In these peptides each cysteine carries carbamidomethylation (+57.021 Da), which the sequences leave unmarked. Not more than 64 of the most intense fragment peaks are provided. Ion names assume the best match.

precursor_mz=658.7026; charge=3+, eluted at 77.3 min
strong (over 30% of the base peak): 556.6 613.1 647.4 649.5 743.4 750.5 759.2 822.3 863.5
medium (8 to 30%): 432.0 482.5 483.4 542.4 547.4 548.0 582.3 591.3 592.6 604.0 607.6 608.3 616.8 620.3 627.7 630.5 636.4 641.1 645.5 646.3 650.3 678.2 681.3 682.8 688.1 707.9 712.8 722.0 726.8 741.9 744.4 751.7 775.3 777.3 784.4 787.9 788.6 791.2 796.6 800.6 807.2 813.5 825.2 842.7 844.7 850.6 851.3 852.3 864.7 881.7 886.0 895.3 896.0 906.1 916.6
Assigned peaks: y7 at 649.5 | y8 at 750.5 | y9 at 863.5 | b6 at 743.4 | b10(2+) at 556.6 | b11(2+) at 613.1 | b15(2+) at 822.3 | b16(2+) at 850.6 | b17(2+) at 886.0 | b6 isotope at 744.4 | y8 isotope at 751.7
Top candidate: MNQQKIPATVITGFLGAGK
How sure: 99%
Modifications: none; Chemical formula: C88H148N24O25S; Error: +4.6 ppm; Bonds covered: 7 of 18; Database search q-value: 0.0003; Protein match: Cobalamin biosynthesis protein CobW (cobW, A0A8G2J553); Taxon: Rhizobium leguminosarum; Neutral mass: 1973.086 Da; Stretches of unproven order: M1-I6, P7-V10, G13-L15, G18-K19

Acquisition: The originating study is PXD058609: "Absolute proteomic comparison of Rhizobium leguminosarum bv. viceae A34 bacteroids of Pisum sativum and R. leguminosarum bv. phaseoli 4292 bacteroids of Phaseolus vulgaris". Sample conditions: material: root nodule bacteroids. The proteins were cleaved with trypsin. Mass spectrometer: LTQ Orbitrap. Fragmentation method: CID. Fragments were measured at unit resolution, so match them within 0.5 m/z.